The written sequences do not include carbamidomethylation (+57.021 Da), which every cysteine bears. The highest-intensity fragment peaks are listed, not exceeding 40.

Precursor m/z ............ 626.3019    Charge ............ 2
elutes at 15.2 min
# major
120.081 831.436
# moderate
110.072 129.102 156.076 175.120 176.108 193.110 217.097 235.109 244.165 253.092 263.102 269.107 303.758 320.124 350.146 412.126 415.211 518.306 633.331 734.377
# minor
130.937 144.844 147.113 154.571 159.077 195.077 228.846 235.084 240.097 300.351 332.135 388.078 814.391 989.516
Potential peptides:
#1 FDGTPTDTNKR (prob. 99%)
Mods: none; Elemental formula: C52H82N16O20; Bond coverage: 7 of 10; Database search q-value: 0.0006; Precursor neutral mass: 1250.589 Da; Stretches of unproven order: F1-D2, T8-K10
Assignments: 120.081 -> immonium F, 159.077 -> internal GT, 175.120 -> y(1), 235.109 -> a(2), 263.102 -> b(2), 320.124 -> b(3), 518.306 -> y(4), 633.331 -> y(5), 734.377 -> y(6), 814.391 -> y(7)-17, 831.436 -> y(7), 989.516 -> y(9)

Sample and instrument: Derived from Drosophila melanogaster. The enzyme used for digestion was trypsin. Acquired on Q Exactive with HCD.